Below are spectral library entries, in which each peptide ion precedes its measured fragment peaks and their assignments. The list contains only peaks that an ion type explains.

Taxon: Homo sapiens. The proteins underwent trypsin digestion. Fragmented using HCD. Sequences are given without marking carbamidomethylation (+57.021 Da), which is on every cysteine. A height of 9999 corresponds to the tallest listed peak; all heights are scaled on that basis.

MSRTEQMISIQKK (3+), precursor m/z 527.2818
<pre>
129.10	3820 = y1-H2O
130.09	1750 = y1-NH3
147.11	1907 = y1
173.13	880 = int. IS-CO
201.12	997 = int. IS
257.16	1002 = int. QK
275.21	1097 = y2
302.19	899 = y5++
329.18	842 = int. SIQ
358.17	649 = b6-H2O++
367.17	2602 = b6++
385.25	596 = y3-H2O
403.26	939 = y3
516.35	1075 = y4
603.38	9999 = y5
605.27	2156 = b5
716.47	3471 = y6
724.89	2168 = y12++
733.32	7265 = b6
836.38	1099 = a7
847.51	2091 = y7
864.37	6762 = b7
</pre>
Certainty: 99%

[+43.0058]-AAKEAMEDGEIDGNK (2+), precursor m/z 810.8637
<pre>
129.10	9283 = y1-H2O
130.09	756 = y1-NH3
147.11	1425 = y1
243.14	668 = y2-H2O
261.15	1191 = y2
297.16	3334 = b3-NH3
301.15	861 = y3-NH3
314.18	8035 = b3
318.18	6062 = y3
426.20	3582 = b4-NH3
433.20	6252 = y4
443.22	2956 = b4
497.24	3071 = b5-NH3
514.27	948 = b5
546.29	2758 = y5
718.32	1487 = y13++
732.35	6778 = y7
847.37	6998 = y8
976.42	9969 = y9
1107.46	7885 = y10
1178.50	9999 = y11
1289.53	1044 = y12-H2O
1307.54	9152 = y12
</pre>
Certainty: 99%